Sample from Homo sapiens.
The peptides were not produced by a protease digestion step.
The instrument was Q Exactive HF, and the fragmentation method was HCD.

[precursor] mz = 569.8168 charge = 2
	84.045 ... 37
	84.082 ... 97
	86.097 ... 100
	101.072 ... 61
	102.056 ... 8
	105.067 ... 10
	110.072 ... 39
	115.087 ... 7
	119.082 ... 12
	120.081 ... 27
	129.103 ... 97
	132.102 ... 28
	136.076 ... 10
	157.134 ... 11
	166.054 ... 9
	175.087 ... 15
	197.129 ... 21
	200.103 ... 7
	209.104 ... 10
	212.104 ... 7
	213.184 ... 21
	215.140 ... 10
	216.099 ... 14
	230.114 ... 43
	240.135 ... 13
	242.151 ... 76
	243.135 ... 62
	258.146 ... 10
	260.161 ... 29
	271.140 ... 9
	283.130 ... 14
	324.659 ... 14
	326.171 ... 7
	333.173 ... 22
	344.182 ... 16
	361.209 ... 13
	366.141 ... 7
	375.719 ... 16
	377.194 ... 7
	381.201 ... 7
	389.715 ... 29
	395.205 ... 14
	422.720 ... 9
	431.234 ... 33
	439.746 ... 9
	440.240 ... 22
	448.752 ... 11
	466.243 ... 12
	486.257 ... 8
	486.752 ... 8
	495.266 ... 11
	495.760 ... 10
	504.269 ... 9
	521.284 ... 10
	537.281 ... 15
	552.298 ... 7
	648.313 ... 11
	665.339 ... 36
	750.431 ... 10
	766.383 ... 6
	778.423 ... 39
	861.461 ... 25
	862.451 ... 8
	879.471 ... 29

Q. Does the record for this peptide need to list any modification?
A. No, there is none to report.

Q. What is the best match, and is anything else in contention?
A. {"KEHAAQLTQL": "99%"}

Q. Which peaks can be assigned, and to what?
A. 84.045 immonium E-18 | 84.082 immonium K-17 | 86.097 immonium L/I | 101.072 immonium Q | 102.056 immonium E | 110.072 immonium H | 132.102 y1 | 197.129 int(LT-18) | 200.103 int(AQ) | 209.104 int(HA) | 212.104 int(TQ-18) | 215.140 int(LT) | 230.114 int(TQ) | 240.135 b2-18 | 242.151 y2-18 | 243.135 y2-17 | 258.146 b2 | 260.161 y2 | 271.140 int(AAQ) | 324.659 b6-17^2 | 333.173 b6^2 | 344.182 y3-17 | 361.209 y3 | 377.194 b3-18 | 381.201 b7-17^2 | 389.715 b7^2 | 395.205 b3 | 431.234 b8-18^2 | 440.240 b8^2 | 466.243 b4 | 495.266 b9-18^2 | 495.760 b9-17^2 | 504.269 b9^2 | 537.281 b5 | 648.313 b6-17 | 665.339 b6 | 750.431 a7 | 778.423 b7 | 861.461 b8-18 | 862.451 b8-17 | 879.471 b8

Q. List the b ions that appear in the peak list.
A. b2, b3, b4, b5, b6, b7, b8 and b9.

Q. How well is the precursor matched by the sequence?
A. The theoretical m/z is 569.8144, which gives an error of +4.2 ppm.